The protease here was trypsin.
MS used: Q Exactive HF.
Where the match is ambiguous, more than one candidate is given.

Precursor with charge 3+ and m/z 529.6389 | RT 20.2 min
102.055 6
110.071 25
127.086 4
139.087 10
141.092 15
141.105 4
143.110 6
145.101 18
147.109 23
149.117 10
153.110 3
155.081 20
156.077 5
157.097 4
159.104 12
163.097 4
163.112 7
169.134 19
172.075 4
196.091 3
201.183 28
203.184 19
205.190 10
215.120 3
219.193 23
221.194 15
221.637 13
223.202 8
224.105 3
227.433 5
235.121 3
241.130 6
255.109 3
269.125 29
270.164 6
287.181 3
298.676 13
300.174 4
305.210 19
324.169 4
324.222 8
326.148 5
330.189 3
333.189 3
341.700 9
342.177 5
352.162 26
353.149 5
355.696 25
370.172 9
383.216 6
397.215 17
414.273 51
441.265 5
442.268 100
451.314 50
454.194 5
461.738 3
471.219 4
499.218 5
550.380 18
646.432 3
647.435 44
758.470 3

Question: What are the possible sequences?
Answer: [iTRAQ8plex]-HPGNTEPVK[iTRAQ8plex] (0.99)

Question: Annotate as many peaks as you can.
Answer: 102.055: immonium E; 110.071: immonium H; 127.086: int. PG-CO; 155.081: int. PG; 221.637: b1^2; 269.125: int. PGN; 270.164: b2^2; 298.676: b3^2; 305.210: tag ion; 324.222: y3^2; 355.696: b4^2; 370.172: int. PGNT; 397.215: b5-H2O^2; 414.273: a1; 442.268: b1; 451.314: y1; 461.738: b6-H2O^2; 550.380: y2; 647.435: y3; 758.470: y4-H2O

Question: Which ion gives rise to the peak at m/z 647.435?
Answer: m/z 647.435: y3, the last 3 residues (PVK), charge 1+.